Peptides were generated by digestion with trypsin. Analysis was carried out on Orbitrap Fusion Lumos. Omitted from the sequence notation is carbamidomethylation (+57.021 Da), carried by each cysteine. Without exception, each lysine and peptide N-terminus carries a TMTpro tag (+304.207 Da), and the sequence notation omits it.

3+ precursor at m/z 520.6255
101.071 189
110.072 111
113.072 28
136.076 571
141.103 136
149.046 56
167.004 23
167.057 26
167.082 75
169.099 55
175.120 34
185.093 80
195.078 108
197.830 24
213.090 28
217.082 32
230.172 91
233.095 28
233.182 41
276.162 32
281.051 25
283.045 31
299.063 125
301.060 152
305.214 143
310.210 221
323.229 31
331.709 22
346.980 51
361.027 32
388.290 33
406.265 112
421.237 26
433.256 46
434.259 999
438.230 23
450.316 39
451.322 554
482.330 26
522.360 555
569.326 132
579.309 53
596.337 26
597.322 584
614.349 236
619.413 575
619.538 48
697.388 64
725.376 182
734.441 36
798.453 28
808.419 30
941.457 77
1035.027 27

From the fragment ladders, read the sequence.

Neutral mass 1558.855 Da (precursor m/z 520.6255, 3+).

y-ion series, C-terminus onward, starting at 19.018 (water plus a proton):
y1 451.322: +432.304 = K(+304.21)
y2 522.360: +71.038 = A
y3 619.413: +97.053 = P
y4 734.441: +115.028 = D
Step from the final y ion to the whole peptide (MH+): 825.42 = an unread stretch

b series, N-terminal residue first, counted from a proton (1.007):
b1 434.259: +433.252 = E with the terminal +304.21
b2 597.322: +163.063 = Y
b3 725.376: +128.054 = Q
b5 941.457: +216.081 = a gap that could be D + T, or E + S
From the last b ion to the whole peptide (MH+ - H2O): 600.39 = an unread stretch

The complement of y 734.441 lies 101.05 from b 725.376: T

This spectrum was matched to EYQTDPAK, which has a computed mass of 1558.849 Da.

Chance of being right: 99%
Matched peaks:
immonium Q	101.07
immonium Y	136.08
int(PA-CO)	141.10
int(PA)	169.10
int(DP-CO)	185.09
int(DP)	213.09
int(TD)	217.08
intact tag	305.21
y3^2+	310.21
a1	406.27
b1	434.26
y1	451.32
y2	522.36
a2	569.33
b2-H2O	579.31
b2	597.32
y3	619.41
a3	697.39
b3	725.38
y4	734.44
b4-H2O	808.42
b5	941.46